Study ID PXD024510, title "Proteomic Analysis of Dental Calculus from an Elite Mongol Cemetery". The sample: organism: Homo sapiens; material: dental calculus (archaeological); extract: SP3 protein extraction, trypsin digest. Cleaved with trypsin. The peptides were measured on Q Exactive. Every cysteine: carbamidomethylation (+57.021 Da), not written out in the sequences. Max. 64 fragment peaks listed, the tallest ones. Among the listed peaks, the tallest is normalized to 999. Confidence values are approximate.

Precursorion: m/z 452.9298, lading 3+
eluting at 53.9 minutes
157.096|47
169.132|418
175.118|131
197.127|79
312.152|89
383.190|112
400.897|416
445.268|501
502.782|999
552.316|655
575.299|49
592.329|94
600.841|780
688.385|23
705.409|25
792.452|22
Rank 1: GVPVDAILFGGRR 0.65 / GVPVDAIIFGGRR 0.30
Neutral mass: 1355.768 Da
Explained peaks under the best match:
157.096|47 <b2+>
169.132|418 <VP-CO internal>
175.118|131 <y1+>
197.127|79 <VP internal>
312.152|89 <PVD internal>
383.190|112 <PVDA internal>
400.897|416 <y11+++>
445.268|501 <none>
502.782|999 <y9++>
552.316|655 <y10++>
575.299|49 <y5-NH3+>
592.329|94 <y5+>
600.841|780 <y11++>
688.385|23 <y6-NH3+>
705.409|25 <y6+>
792.452|22 <none>